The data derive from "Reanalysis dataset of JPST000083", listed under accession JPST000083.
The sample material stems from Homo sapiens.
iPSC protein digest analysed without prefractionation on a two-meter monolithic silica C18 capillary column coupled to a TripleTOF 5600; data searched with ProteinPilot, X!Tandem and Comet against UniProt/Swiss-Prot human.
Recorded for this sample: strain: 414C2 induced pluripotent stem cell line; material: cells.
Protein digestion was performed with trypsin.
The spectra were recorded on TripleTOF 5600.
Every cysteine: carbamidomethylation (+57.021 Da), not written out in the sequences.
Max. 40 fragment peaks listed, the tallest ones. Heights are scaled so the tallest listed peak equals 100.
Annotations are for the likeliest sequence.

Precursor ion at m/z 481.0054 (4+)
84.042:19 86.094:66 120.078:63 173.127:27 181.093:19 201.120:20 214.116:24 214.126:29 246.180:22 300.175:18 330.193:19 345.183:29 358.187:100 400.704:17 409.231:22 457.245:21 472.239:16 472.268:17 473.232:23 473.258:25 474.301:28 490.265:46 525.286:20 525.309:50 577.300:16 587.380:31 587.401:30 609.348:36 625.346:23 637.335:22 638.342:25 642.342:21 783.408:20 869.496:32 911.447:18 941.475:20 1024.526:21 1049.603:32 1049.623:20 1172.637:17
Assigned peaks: 490.265 (y4), 637.335 (y5), 941.475 (b7), 345.183 (y3-NH3), 473.232 (y4-NH3), 1024.526 (b8-H2O), 86.094 (immonium L/I), 120.078 (immonium F)
Interpretation: LQDREWLTELFQQSK [uncertain]